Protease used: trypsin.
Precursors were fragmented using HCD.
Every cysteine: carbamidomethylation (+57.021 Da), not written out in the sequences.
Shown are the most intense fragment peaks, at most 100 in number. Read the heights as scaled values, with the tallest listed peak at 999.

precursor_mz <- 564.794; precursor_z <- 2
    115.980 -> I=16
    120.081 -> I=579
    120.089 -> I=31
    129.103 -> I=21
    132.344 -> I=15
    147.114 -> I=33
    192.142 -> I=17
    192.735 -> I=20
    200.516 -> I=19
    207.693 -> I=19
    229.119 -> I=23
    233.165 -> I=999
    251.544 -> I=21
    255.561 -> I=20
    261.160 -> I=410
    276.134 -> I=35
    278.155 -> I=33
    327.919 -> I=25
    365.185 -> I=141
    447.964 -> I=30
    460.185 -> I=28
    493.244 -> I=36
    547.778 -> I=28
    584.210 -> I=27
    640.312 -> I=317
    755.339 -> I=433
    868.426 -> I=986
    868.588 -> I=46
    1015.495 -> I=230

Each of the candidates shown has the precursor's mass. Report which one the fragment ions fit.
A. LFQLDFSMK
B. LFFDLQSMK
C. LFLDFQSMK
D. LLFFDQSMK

Answer: C
Compare the matched b and y ions: 6 for A, 7 for B, 9 for C and 6 for D.

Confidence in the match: very high
Explained peaks: 120.081 -> immonium F, 129.103 -> y1-H2O, 147.114 -> y1, 229.119 -> int. LD, 233.165 -> a2, 261.160 -> b2, 276.134 -> int. FQ, 278.155 -> y2, 365.185 -> y3, 493.244 -> y4, 640.312 -> y5, 755.339 -> y6, 868.426 -> y7, 1015.495 -> y8